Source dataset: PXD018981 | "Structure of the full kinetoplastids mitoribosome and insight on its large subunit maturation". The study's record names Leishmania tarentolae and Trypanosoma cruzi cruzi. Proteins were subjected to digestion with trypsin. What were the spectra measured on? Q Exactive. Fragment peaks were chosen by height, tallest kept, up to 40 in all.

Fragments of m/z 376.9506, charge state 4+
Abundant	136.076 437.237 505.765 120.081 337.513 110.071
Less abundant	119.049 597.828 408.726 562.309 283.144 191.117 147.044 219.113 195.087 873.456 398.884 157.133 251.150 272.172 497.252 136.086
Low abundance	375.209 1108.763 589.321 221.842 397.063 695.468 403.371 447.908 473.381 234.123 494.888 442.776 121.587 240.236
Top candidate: YFALHGPQYRPR
Probability correct: 99%
Modifications: none; Elemental formula: C71H101N21O16; Calculated mass: 1503.7735 Da; Bond coverage: 7 of 11; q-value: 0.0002; Precursor neutral mass: 1503.773 Da; Residues whose order the peaks leave open: P7-R10, P11-R12
Fragment assignments: y2 272.172, y6^2+ 408.726, y7 873.456, y7^2+ 437.237, y8^2+ 505.765, y8^3+ 337.513, y9^2+ 562.309, y9^3+ 375.209, y10^2+ 597.828, y10^3+ 398.884, y11^3+ 447.908, y8-NH3^2+ 497.252, a2 283.144, internal-FA-CO 191.117, internal-HG 195.087, internal-FA 219.113, internal-LH 251.150, immonium H 110.071, immonium F 120.081, immonium Y 136.076